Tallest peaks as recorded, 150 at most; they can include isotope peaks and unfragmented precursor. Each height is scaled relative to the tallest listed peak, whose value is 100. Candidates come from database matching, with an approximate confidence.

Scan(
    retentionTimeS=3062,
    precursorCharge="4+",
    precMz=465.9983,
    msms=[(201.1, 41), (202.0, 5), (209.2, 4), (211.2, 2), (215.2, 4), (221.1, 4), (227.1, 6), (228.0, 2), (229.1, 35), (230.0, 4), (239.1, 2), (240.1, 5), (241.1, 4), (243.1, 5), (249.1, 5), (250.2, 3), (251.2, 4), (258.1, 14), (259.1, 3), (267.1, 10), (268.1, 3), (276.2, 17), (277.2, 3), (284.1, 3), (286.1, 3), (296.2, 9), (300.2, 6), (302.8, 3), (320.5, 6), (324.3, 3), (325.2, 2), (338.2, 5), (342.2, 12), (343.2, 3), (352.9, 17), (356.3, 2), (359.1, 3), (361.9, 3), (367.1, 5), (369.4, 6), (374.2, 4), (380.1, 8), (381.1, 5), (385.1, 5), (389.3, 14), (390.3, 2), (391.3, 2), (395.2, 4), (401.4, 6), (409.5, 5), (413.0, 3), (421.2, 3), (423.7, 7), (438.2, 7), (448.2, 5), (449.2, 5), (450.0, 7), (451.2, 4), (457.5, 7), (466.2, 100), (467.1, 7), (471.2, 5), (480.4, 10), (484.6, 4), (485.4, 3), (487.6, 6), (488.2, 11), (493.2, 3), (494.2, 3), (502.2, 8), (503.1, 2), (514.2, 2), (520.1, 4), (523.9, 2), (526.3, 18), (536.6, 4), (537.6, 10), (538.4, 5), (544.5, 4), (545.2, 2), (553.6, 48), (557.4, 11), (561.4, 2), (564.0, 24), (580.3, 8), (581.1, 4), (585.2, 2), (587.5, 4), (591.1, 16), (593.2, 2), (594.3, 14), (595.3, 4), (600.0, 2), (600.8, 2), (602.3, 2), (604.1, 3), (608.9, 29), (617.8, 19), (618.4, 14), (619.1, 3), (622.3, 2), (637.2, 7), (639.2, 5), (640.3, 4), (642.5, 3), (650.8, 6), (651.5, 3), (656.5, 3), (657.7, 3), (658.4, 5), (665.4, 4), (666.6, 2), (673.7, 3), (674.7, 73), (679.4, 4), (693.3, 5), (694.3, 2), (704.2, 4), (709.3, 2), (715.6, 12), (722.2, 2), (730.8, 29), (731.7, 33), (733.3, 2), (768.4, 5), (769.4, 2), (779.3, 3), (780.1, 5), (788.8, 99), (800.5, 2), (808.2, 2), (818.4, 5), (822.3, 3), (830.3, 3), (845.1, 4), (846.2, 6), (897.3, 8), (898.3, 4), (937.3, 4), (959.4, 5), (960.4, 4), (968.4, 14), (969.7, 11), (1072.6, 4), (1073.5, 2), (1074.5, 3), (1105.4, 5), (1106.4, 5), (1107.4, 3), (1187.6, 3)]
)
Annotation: 201.1 [b4^2] | 258.1 [a3 or y2-H2O] | 276.2 [y2] | 286.1 [b3] | 389.3 [y3] | 390.3 [y3+i] | 502.2 [y4] | 503.1 [y4+i] | 526.3 [y13^3] | 553.6 [y9^2] | 564.0 [y14^3] | 608.9 [y10-H2O^2] | 617.8 [y10^2] | 674.7 [y11^2] | 730.8 [y12^2] | 768.4 [y6] | 769.4 [y6+i] | 788.8 [y13^2] | 968.4 [y8]
Candidate: TALDIIEHAEEHLIEK (prob. 99%)
Chemical formula: C82H133N21O28 | Calculated monoisotopic mass: 1859.9629 Da | Precursor error: +0.6 ppm | Share of listed intensity explained: 37% | Bond coverage: 11 of 15 | Protein match: HTH-type transcriptional repressor OpcR (opcR, O34709) | Position in protein: 4-19 | Species: Bacillus subtilis | Precursor neutral mass: 1859.964 Da | Order not shown by the fragments: T1-A2, A9-E10, E11-H12, E15-K16

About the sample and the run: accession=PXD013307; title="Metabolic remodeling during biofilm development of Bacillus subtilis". The material is from Bacillus subtilis subsp. subtilis NCIB 3610 = ATCC 6051 = DSM 10. The sample: strain: NCIB 3610; material: pellicle biofilm cells; time: 28 h. Digestion protease: trypsin. MS2 fragmentation method: HCD. MS2 resolution: low (0.5 m/z tolerance).